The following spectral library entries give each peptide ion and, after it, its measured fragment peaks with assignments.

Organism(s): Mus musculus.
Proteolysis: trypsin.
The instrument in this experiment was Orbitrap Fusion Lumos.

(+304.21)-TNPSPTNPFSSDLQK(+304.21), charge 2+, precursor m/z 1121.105
112.142 (0.03)
118.353 (0.03)
138.055 (0.07)
138.512 (0.04)
152.484 (0.04)
157.768 (0.04)
174.152 (0.05)
178.304 (0.12)
180.263 (0.04)
216.638 (0.05)
230.170 (0.37)
232.177 (0.07)
248.895 (0.06)
268.125 (0.06)
305.214 (0.41) [cleaved tag]
313.151 (0.10) [int. PTN]
324.211 (0.06)
362.235 (0.09)
378.266 (0.08) [a_1]
388.289 (0.12)
403.512 (0.05)
406.262 (0.48) [b_1]
416.275 (0.06)
451.319 (0.85) [y_1]
476.279 (0.08)
492.309 (0.16) [a_2]
502.293 (0.09) [b_2-H2O]
503.277 (0.06) [b_2-NH3]
520.305 (0.96) [b_2]
523.615 (0.05)
532.804 (0.06)
534.221 (0.12) [int. PFSSD]
561.367 (0.06) [y_2-H2O]
579.378 (0.38) [y_2]
617.356 (0.12) [b_3]
676.394 (0.31) [a_4]
686.379 (0.13) [b_4-H2O]
692.462 (0.58) [y_3]
704.390 (0.75) [b_4]
807.489 (0.14) [y_4]
817.181 (0.05)
894.520 (0.23) [y_5]
902.487 (0.15) [b_6]
981.553 (0.34) [y_6]
988.539 (0.09) [a_7]
1016.533 (0.54) [b_7]
1030.447 (0.06)
1070.568 (0.08)
1128.621 (0.08) [y_7]
1208.650 (0.09) [y_8-NH3]
1225.674 (1.00) [y_8]
1260.655 (0.08) [b_9]
1339.722 (0.16) [y_9]
1492.709 (0.07)
1537.814 (0.29) [y_11]
1549.739 (0.12) [b_12]
1567.755 (0.07)
1625.863 (0.07)
1721.907 (0.25) [y_13]
1791.899 (0.07)
1921.081 (0.06)
1930.954 (0.06)
2224.169 (0.19)
Estimated probability: 0.99

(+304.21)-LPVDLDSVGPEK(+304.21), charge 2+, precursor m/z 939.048
169.133 (0.04) [int. PV-CO]
178.301 (0.02)
197.128 (0.02) [int. PV]
230.170 (0.17)
232.176 (0.03)
233.180 (0.07)
248.193 (0.02)
304.229 (0.04)
305.214 (0.38) [cleaved tag]
312.154 (0.10) [int. PVD]
376.251 (0.04)
388.287 (0.05)
390.302 (0.43) [a_1]
413.166 (0.03)
417.295 (0.02)
418.298 (1.00) [b_1]
425.238 (0.04) [int. PVDL]
451.319 (0.26) [y_1]
475.318 (0.03)
505.273 (0.02)
508.340 (0.03)
515.350 (0.04) [b_2]
533.320 (0.03)
540.265 (0.08) [int. PVDLD]
586.425 (0.03) [a_3]
614.418 (0.07) [b_3]
627.297 (0.04) [int. PVDLDS]
677.414 (0.27) [y_3]
697.382 (0.02)
702.448 (0.02)
708.352 (0.02)
716.431 (0.03)
729.445 (0.19) [b_4]
734.360 (0.03)
734.434 (0.64) [y_4]
801.512 (0.04)
812.410 (0.04)
833.503 (0.11) [y_5]
842.527 (0.04) [b_5]
920.534 (0.23) [y_6]
957.553 (0.17) [b_6]
962.540 (0.04)
1026.580 (0.02) [b_7-H2O]
1035.559 (0.06) [y_7]
1044.586 (0.09) [b_7]
1115.660 (0.04) [a_8]
1125.647 (0.06) [b_8-H2O]
1143.659 (0.05) [b_8]
1148.644 (0.12) [y_8]
1155.580 (0.04)
1200.672 (0.04) [b_9]
1231.734 (0.03)
1263.669 (0.05) [y_9]
1299.660 (0.04)
1426.762 (0.02) [b_11]
1456.750 (0.02)
1459.791 (0.23) [y_11]
1501.767 (0.03)
1614.833 (0.02)
1713.910 (0.03)
1715.941 (0.04)
1716.950 (0.11)
1719.959 (0.06)
1721.961 (0.09)
Estimated probability: 0.99

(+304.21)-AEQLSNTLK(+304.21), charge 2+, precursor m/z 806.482
110.071 (0.07)
136.076 (0.08)
175.119 (0.14)
230.170 (0.66)
232.177 (0.11)
233.180 (0.27)
296.203 (0.11)
305.215 (0.59) [cleaved tag]
348.257 (0.20) [a_1]
376.252 (0.49) [b_1]
383.234 (0.12)
388.289 (0.14)
390.305 (0.15)
418.299 (0.33)
451.321 (1.00) [y_1]
505.295 (0.49) [b_2]
531.383 (0.12)
550.267 (0.12)
564.404 (0.33) [y_2]
605.359 (0.11) [a_3]
633.353 (0.77) [b_3]
637.385 (0.10)
660.426 (0.12)
665.453 (0.24) [y_3]
666.411 (0.14)
705.386 (0.22)
718.445 (0.16) [a_4]
746.438 (0.53) [b_4]
759.402 (0.09)
779.496 (0.24) [y_4]
801.446 (0.10)
833.469 (0.24) [b_5]
866.528 (0.48) [y_5]
929.502 (0.09) [b_6-H2O]
947.518 (0.39) [b_6]
953.523 (0.16)
965.538 (0.08)
979.613 (0.21) [y_6]
1004.546 (0.13)
1030.550 (0.17) [b_7-H2O]
1048.563 (0.31) [b_7]
1082.570 (0.14)
1100.609 (0.10)
1107.677 (0.11) [y_7]
1114.622 (0.10)
1143.631 (0.10) [b_8-H2O]
1161.645 (0.15) [b_8]
1179.565 (0.09)
1195.652 (0.14)
1201.654 (0.08)
1227.701 (0.18)
1236.713 (0.11) [y_8]
1289.686 (0.09)
1307.743 (0.11)
1382.770 (0.14)
1433.799 (0.12)
1438.751 (0.17)
1440.751 (0.19)
1450.818 (0.27)
1451.819 (0.69)
1458.774 (0.37)
1537.833 (0.08)
1547.907 (0.16)
1594.930 (0.18)
Estimated probability: 0.99

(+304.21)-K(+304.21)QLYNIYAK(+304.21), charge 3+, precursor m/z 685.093
110.071 (0.28)
120.080 (0.08)
136.076 (0.12) [imm Y]
175.119 (0.28)
178.304 (0.08)
179.170 (0.09)
230.170 (0.62)
232.176 (0.16)
305.215 (0.43) [cleaved tag]
321.209 (0.16)
323.225 (0.46)
338.182 (0.12)
369.262 (0.16) [b_1++]
376.251 (0.13)
388.288 (0.27)
418.299 (0.11)
433.292 (0.24) [b_2++]
443.231 (0.08)
451.320 (0.66) [y_1]
452.284 (0.12)
475.836 (0.11)
477.298 (0.11)
489.834 (0.31) [b_3++]
491.295 (0.08)
522.357 (0.53) [y_2]
531.336 (0.37)
565.351 (0.09)
571.318 (0.12)
604.383 (0.10)
614.388 (0.10)
654.413 (0.11)
670.930 (0.13)
737.517 (0.12) [b_1]
766.460 (0.11) [b_7++]
787.395 (0.09)
798.502 (0.11) [y_4]
801.979 (0.08) [b_8++]
811.815 (0.08)
917.541 (0.10)
946.564 (0.14)
961.519 (0.09)
993.459 (0.08)
1032.552 (0.17)
1075.609 (0.13) [y_6]
1095.628 (0.11)
1101.648 (0.10)
1113.727 (0.10) [a_4]
1141.723 (0.28) [b_4]
1196.630 (0.09)
1207.699 (0.10)
1208.571 (0.19)
1212.628 (0.19)
1214.652 (1.00)
1242.644 (0.09)
1255.765 (0.75) [b_5]
1302.792 (0.16)
1316.752 (0.08) [y_8]
1368.849 (0.09) [b_6]
1541.256 (0.08)
1731.988 (0.09)
1741.028 (0.13)
1743.025 (0.16)
1824.083 (0.16)
1893.124 (0.32)
Estimated probability: 0.99

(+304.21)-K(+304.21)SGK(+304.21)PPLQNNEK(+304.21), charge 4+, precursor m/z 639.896
173.149 (0.03)
175.118 (0.03)
230.169 (0.24)
232.176 (0.04)
305.213 (0.18) [cleaved tag]
318.208 (0.06)
321.209 (0.04)
324.144 (0.06)
376.250 (0.07)
388.287 (0.10)
451.318 (0.23) [y_1]
547.369 (0.03)
548.371 (0.13)
562.352 (0.03) [y_2-H2O]
613.838 (0.03) [y_8-NH3++]
694.404 (0.12) [y_3]
732.422 (0.06)
737.516 (0.06) [b_1]
761.489 (0.04)
797.031 (0.03)
799.143 (0.09)
808.446 (0.20) [y_4]
898.595 (0.07)
903.504 (0.08)
919.478 (0.06) [y_5-NH3]
936.501 (0.09) [y_5]
955.515 (0.04)
993.594 (0.03)
1001.624 (0.03)
1003.633 (0.04)
1083.556 (0.05)
1086.133 (0.03)
1087.573 (0.05)
1106.611 (0.06)
1124.634 (1.00)
1146.638 (0.05) [y_7]
1151.727 (0.04)
1153.734 (0.04)
1157.748 (0.06)
1226.665 (0.05) [y_8-NH3]
1234.719 (0.04)
1243.692 (0.37) [y_8]
1260.740 (0.06)
1269.766 (0.03)
1278.281 (0.03)
1285.872 (0.08) [a_4]
1313.868 (0.23) [b_4]
1410.919 (0.04) [b_5]
1466.938 (0.03)
1593.060 (0.07) [a_7]
1621.056 (0.04) [b_7]
1749.117 (0.06) [b_8]
1863.160 (0.03) [b_9]
1977.198 (0.03) [b_10]
2098.179 (0.09)
2217.259 (0.05)
2234.275 (0.08)
2236.282 (0.18)
2238.246 (0.21)
2327.396 (0.03)
2379.393 (0.05)
2384.418 (0.13)
2396.418 (0.18)
2539.531 (0.08)
Estimated probability: 0.99

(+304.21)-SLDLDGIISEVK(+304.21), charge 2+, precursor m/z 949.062
110.071 (0.05)
110.388 (0.03)
120.081 (0.04)
138.055 (0.06)
153.452 (0.04)
167.148 (0.04)
170.930 (0.04)
173.387 (0.03)
177.188 (0.04)
178.305 (0.13)
179.169 (0.04)
203.263 (0.04)
207.113 (0.04)
224.563 (0.04)
230.170 (0.40)
232.177 (0.10)
262.333 (0.04)
263.925 (0.05)
305.214 (0.32) [cleaved tag]
319.194 (0.05)
323.226 (0.10)
349.360 (0.04)
388.288 (0.07)
392.247 (0.37) [b_1]
398.128 (0.05)
399.225 (0.06) [int. LDGI]
451.320 (0.77) [y_1]
477.335 (0.05) [a_2]
487.321 (0.06) [b_2-H2O]
505.332 (0.14) [b_2]
548.373 (0.21)
550.388 (0.32) [y_2]
619.352 (0.06)
620.357 (1.00) [b_3]
661.420 (0.06) [y_3-H2O]
679.429 (0.08) [y_3]
688.395 (0.05)
705.447 (0.11) [a_4]
733.442 (0.31) [b_4]
750.469 (0.07)
766.464 (0.42) [y_4]
810.375 (0.05)
847.461 (0.06)
848.468 (0.77) [b_5]
879.547 (0.21) [y_5]
905.490 (0.26) [b_6]
917.532 (0.07)
940.047 (0.07) [parent-H2O++]
990.576 (0.06) [a_7]
1018.574 (0.26) [b_7]
1049.652 (0.67) [y_7]
1131.656 (0.17) [b_8]
1164.679 (0.29) [y_8]
1218.674 (0.06)
1277.763 (0.18) [y_9]
1347.729 (0.10) [b_10]
1446.798 (0.11) [b_11]
1506.858 (0.06)
1735.974 (0.07)
1736.963 (0.16)
1738.984 (0.05)
1739.982 (0.16)
Estimated probability: 0.99